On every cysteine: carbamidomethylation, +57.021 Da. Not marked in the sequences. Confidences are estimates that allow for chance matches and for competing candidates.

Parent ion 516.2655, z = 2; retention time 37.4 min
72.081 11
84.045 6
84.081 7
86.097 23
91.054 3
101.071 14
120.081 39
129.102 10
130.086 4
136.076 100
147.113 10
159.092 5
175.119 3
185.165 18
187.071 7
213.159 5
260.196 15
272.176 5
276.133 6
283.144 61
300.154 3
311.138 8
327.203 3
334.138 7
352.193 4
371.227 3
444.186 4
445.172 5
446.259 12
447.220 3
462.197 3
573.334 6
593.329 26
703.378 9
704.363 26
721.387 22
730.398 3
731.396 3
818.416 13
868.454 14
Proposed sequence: YFQFGELK, confident, 99%
Mods: none; Chemical formula: C51H70N10O13; Theoretical neutral mass: 1030.5124 Da; Mass error: +3.9 ppm; Matched intensity: 84%; Cleavages seen: 6 of 7; Organism: Nezara viridula; Precursor neutral mass: 1030.516 Da
Identified fragments:
  147.113 y1 +K
  260.196 y2 +L
  446.259 y4 +GE
  593.329 y5 +F
  721.387 y6 +Q
  868.454 y7 +F
  311.138 b2 +YF
  129.102 y1-H2O
  130.086 y1-NH3
  371.227 y3-H2O
  703.378 y6-H2O
  704.363 y6-NH3
  352.193 y6-H2O++
  283.144 a2
  187.071 int. GE
  276.133 int. FQ
  300.154 int. GEL
  334.138 int. FGE
  447.220 int. FGEL
  462.197 int. QFGE
  84.045 imm. E-H2O
  84.081 imm. K-NH3
  86.097 imm. L/I
  101.071 imm. Q
  120.081 imm. F
  136.076 imm. Y

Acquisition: Sample from Nezara viridula. The sample: material: salivary glands; sex and stage: mature female; extract: soluble protein extract, trypsin digest. Proteolysis: trypsin. The peptides were measured on Q Exactive Plus.